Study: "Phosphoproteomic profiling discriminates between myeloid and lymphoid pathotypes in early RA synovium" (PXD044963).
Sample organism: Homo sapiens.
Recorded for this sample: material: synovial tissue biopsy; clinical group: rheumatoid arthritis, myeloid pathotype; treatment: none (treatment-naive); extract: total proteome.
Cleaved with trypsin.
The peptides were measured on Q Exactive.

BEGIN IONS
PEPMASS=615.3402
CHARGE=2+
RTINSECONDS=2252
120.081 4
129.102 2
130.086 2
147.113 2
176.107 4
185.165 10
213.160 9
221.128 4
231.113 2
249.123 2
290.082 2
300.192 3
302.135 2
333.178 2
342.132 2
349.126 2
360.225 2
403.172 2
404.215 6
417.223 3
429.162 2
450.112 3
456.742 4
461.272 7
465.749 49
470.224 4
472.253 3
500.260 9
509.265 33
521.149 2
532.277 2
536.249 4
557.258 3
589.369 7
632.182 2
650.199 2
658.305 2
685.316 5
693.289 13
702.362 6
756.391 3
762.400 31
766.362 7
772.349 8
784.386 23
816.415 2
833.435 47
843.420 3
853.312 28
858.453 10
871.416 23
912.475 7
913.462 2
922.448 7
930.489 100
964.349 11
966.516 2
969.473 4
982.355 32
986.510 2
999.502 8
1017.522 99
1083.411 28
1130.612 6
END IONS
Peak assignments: 147.113 is y1, 360.225 is y3, 461.272 is y4, 762.400 is y6, 833.435 is y7, 417.223 is y7++, 930.489 is y8, 465.749 is y8++, 1017.522 is y9, 509.265 is y9++, 1130.612 is y10, 213.160 is b2, 300.192 is b3, 129.102 is y1-H2O, 130.086 is y1-NH3, 816.415 is y7-NH3, 912.475 is y8-H2O, 913.462 is y8-NH3, 456.742 is y8-H2O++, 999.502 is y9-H2O, 500.260 is y9-H2O++, 185.165 is a2, 302.135 is internal DK(+58.01), 470.224 is internal PADK(+58.01), 685.316 is internal PADK(+58.01)TN
Sequence: VLSPADK(+58.01)TNVK
Assignment confidence: 0.35
Other candidates: none